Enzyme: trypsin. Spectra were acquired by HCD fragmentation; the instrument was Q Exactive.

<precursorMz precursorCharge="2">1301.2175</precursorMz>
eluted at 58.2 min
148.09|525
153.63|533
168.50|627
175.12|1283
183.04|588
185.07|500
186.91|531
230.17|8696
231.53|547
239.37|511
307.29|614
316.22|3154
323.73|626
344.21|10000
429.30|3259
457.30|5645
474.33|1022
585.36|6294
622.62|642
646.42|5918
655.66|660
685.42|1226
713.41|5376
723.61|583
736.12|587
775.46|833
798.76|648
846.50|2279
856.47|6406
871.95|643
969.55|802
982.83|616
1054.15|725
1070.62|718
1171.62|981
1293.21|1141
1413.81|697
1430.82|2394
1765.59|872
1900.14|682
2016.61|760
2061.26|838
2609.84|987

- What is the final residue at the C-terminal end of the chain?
  Arginine, symbol R.

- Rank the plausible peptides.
  (tmt)-NLQQE(me)ISDLTEQIAEGGK(tmt)R (prob. 90%)

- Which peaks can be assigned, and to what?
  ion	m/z
y1+	175.12
y4+	646.42
y5+	775.46
y6+	846.50
y11+	1430.82
b1+	344.21
b2+	457.30
b3+	585.36
b4+	713.41
b5+	856.47
b6+	969.55
b8+	1171.62
y8-NH3+	1070.62
a1+	316.22
a2+	429.30
a4+	685.42
intact tag	230.17

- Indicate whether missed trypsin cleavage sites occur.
  Missed cleavages: 1; C-terminal to K18.

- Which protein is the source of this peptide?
  Myosin-2 (Myh2, G3UW82), residues 1511 to 1529 (not unique: other genes encoding it, 1).

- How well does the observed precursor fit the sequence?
  Taking 1301.2160 as the calculated m/z, the error equals +1.1 ppm.